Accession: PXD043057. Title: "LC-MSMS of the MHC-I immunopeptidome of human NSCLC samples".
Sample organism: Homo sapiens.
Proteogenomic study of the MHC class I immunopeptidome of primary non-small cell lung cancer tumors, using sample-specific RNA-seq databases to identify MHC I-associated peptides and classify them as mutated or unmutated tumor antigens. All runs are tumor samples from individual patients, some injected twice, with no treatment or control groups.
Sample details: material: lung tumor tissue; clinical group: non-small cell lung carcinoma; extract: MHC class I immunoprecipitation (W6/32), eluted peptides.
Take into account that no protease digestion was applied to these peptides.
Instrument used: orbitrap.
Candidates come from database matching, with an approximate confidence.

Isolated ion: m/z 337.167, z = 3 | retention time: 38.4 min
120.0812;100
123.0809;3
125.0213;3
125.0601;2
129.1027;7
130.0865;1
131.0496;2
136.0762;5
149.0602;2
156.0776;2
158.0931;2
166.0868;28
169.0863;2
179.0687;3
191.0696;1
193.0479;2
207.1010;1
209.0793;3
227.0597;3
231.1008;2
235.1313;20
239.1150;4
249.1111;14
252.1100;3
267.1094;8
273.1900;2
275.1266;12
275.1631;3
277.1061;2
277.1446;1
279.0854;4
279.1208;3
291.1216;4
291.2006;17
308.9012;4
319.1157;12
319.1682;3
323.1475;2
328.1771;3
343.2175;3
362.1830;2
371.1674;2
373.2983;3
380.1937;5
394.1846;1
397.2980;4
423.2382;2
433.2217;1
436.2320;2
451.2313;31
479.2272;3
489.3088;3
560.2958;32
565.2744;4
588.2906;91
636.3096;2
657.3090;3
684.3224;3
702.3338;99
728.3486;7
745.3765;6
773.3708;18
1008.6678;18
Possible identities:
1) HEIAHNAAF (confident, 99%)
PTMs: none | Formula: C45H64N14O13 | Calculated mass: 1008.4777 Da | Cleavages seen: 7 of 8 | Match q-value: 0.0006 | Protein: Sphingolipid delta(4)-desaturase DES1 (DEGS1, O15121) | Protein positions: 89-97 | Protein's organism: Homo sapiens | Observed mass: 1008.479 Da | Residues the ladder does not order: H1-E2
Identified fragments:
120.0812;100 [imm. F]
123.0809;3 [unknown]
125.0213;3 [unknown]
125.0601;2 [unknown]
129.1027;7 [unknown]
130.0865;1 [unknown]
131.0496;2 [unknown]
136.0762;5 [unknown]
149.0602;2 [unknown]
156.0776;2 [unknown]
158.0931;2 [unknown]
166.0868;28 [y1]
169.0863;2 [unknown]
179.0687;3 [unknown]
191.0696;1 [unknown]
193.0479;2 [unknown]
207.1010;1 [unknown]
209.0793;3 [unknown]
227.0597;3 [unknown]
231.1008;2 [unknown]
235.1313;20 [unknown]
239.1150;4 [a2]
249.1111;14 [unknown]
252.1100;3 [int(HN)]
267.1094;8 [b2]
273.1900;2 [unknown]
275.1266;12 [unknown]
275.1631;3 [unknown]
277.1061;2 [unknown]
277.1446;1 [unknown]
279.0854;4 [unknown]
279.1208;3 [unknown]
291.1216;4 [unknown]
291.2006;17 [unknown]
308.9012;4 [unknown]
319.1157;12 [unknown]
319.1682;3 [unknown]
323.1475;2 [int(AHN)]
328.1771;3 [unknown]
343.2175;3 [unknown]
362.1830;2 [b3-H2O]
371.1674;2 [unknown]
373.2983;3 [unknown]
380.1937;5 [b3]
394.1846;1 [int(AHNA)]
397.2980;4 [unknown]
423.2382;2 [a4]
433.2217;1 [b4-H2O]
436.2320;2 [int(IAHN)]
451.2313;31 [b4]
479.2272;3 [unknown]
489.3088;3 [unknown]
560.2958;32 [a5]
565.2744;4 [unknown]
588.2906;91 [b5]
636.3096;2 [unknown]
657.3090;3 [unknown]
684.3224;3 [b6-H2O]
702.3338;99 [b6]
728.3486;7 [unknown]
745.3765;6 [a7]
773.3708;18 [b7]
1008.6678;18 [unknown]